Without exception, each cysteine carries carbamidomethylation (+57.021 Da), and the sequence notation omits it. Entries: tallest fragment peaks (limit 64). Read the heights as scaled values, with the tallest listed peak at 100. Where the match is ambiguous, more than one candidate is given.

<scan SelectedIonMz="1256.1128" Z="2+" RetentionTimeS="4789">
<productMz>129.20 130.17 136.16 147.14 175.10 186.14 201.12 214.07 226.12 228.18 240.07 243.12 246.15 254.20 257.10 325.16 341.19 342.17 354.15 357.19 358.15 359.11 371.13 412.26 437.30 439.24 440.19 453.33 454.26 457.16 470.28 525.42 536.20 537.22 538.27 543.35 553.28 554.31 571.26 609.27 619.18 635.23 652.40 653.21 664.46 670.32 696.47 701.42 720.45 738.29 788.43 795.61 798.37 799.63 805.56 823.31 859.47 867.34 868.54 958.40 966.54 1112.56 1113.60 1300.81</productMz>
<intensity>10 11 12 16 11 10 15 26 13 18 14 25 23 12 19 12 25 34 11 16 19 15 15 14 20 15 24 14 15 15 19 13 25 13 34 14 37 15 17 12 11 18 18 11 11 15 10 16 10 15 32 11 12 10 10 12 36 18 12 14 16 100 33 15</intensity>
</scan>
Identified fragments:
147.14: y1
246.15: y2
538.27: y4
701.42: y5
788.43: y6
859.47: y7
958.40: y8
1112.56: y10
214.07: b2
342.17: b3
470.28: b4
571.26: b5
670.32: b6
798.37: b7
129.20: y1-H2O
228.18: y2-H2O
357.19: y3-H2O
358.15: y3-NH3
325.16: b3-NH3
553.28: b5-H2O
652.40: b6-H2O
186.14: a2
543.35: a5
136.16: imm. Y
1113.60: y10+i
Call: VNQQTVQLNADGMPGVASYYEVK, 0.99
Modified residues: none | Formula: C109H171N29O37S | Calculated monoisotopic mass: 2510.2111 Da | Explained intensity: 51% | Bond coverage: 14 of 22 | Measured neutral mass: 2510.211 Da

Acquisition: The sample comes from Mycolicibacterium smegmatis. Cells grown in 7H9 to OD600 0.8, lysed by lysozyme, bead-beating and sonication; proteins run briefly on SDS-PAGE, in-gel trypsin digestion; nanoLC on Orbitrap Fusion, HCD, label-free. The sample: material: whole cells; medium: Middlebrook 7H9; time: mid-exponential phase (OD600 0.8); genotype: nagA deletion mutant. Proteolytic enzyme: trypsin. Measurements were performed with Orbitrap Fusion as the instrument. Expect fragment mass errors of up to 0.5 m/z.